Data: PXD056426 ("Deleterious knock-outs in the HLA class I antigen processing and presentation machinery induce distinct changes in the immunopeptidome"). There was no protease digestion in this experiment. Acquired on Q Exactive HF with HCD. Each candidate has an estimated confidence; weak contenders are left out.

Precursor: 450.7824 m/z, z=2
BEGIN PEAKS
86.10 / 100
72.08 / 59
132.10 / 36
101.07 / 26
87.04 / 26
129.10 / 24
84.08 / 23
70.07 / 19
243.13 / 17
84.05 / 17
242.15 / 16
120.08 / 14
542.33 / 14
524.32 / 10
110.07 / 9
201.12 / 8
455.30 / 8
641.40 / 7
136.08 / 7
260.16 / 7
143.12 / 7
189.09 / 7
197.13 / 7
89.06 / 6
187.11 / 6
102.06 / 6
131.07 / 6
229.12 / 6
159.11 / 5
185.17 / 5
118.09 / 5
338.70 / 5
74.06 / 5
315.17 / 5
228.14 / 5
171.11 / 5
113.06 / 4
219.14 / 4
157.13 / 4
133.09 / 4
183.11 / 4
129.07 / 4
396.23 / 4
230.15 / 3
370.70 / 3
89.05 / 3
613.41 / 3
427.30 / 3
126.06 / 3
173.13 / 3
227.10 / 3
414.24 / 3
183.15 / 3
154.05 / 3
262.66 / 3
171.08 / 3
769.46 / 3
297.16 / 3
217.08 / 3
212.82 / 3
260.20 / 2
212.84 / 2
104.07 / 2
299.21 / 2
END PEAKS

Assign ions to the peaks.
  72.08 immonium V
  84.05 immonium Q-NH3
  84.08 immonium K-NH3
  86.10 immonium L/I
  101.07 immonium Q
  129.07 internal AG
  132.10 y1
  143.12 internal VA-CO
  159.11 internal VS-CO
  171.11 internal VA
  187.11 internal VS
  228.14 internal VQ
  242.15 y2-H2O
  243.13 y2-NH3
  260.16 y2
  262.66 b6-H2O(2+)
  297.16 internal SVQ-H2O
  299.21 b3
  315.17 internal SVQ
  414.24 internal VSVQ
  427.30 a5
  455.30 b5
  524.32 b6-H2O
  542.33 b6
  613.41 a7
  641.40 b7
  769.46 b8

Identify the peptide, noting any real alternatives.
1. KVAGVSVQL	99%

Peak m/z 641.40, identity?
Ion b7 is the peak at m/z 641.40: the first 7 residues (KVAGVSV), charge 1+.

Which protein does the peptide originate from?
T-box transcription factor TBX1 (TBX1, O43435), residues 106 to 114.

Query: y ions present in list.
y1 and y2.